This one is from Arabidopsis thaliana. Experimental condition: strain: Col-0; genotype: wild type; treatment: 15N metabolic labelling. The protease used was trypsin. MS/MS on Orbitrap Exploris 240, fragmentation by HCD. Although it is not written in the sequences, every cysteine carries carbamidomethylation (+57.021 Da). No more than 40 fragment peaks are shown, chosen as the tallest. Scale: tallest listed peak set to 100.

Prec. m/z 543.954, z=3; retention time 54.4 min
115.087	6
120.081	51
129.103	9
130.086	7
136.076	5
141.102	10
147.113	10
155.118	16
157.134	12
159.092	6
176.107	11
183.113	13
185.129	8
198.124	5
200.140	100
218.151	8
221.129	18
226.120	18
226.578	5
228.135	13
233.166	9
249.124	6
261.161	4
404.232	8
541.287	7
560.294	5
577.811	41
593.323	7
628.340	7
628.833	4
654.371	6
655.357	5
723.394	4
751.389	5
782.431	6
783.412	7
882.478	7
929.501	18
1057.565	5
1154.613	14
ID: NIFTPQFQLHWAK (90%)
Chemical formula: C79H112N20O18
Theoretical neutral mass: 1628.8463 Da
Backbone bonds with an ion: 11 of 12
Residues the ladder does not order: N1-I2
Ions assigned: 120.081 Imm-F | 129.103 y1-H2O | 130.086 y1-NH3 | 147.113 y1 | 159.092 Imm-W | 198.124 PQ-CO internal | 200.140 a2 | 218.151 y2 | 221.129 FT-CO internal | 226.120 PQ internal | 228.135 b2 | 233.166 IF-CO internal | 249.124 FT internal | 261.161 IF internal | 404.232 y3 | 541.287 y4 | 577.811 y9++ | 628.340 y10++ | 654.371 y5 | 751.389 PQFQLH internal | 782.431 y6 | 929.501 y7 | 1057.565 y8 | 1154.613 y9